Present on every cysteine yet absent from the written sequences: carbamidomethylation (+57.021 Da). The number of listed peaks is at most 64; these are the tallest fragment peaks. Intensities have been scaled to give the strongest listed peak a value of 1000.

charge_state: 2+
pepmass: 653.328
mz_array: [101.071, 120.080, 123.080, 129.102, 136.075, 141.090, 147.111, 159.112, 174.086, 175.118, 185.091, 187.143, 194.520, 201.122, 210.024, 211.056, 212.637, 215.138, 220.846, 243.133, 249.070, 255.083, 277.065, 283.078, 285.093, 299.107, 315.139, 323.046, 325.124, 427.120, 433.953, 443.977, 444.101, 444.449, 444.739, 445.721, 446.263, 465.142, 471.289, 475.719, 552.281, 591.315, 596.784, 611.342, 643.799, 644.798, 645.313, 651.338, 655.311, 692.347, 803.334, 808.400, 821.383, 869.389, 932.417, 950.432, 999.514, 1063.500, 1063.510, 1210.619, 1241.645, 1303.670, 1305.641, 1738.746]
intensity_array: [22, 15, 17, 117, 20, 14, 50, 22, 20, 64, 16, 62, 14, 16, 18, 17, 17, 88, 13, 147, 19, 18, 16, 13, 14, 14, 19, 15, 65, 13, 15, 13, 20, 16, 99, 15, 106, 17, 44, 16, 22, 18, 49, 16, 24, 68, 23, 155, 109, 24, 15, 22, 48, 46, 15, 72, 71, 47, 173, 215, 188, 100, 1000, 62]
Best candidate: LELEENQM(+15.99)KR (99%)
Formula: C53H92N16O20S; Monoisotopic mass: 1304.6395 Da; Share of listed intensity explained: 46%; Cleavages seen: 6 of 9; Residues the ladder does not order: N6-K9
Peak annotations: 101.07 Imm-Q, 175.12 y1, 215.14 a2, 243.13 b2, 475.72 y7^2, 596.78 y9^2, 692.35 y5, 821.38 y6, 932.42 y7-H2O, 950.43 y7, 999.51 y8-CH4SO, 1063.51 y8, 1305.64 precursor

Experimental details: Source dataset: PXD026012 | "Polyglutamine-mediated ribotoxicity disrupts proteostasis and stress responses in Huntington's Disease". The study's record names Homo sapiens and Mus musculus. The sample: method: HCD, Orbitrap MS/MS peak list (MaxQuant). Cleavage enzyme: trypsin. Multiply charged fragments may be listed at their singly charged m/z, since the data were charge-deconvoluted.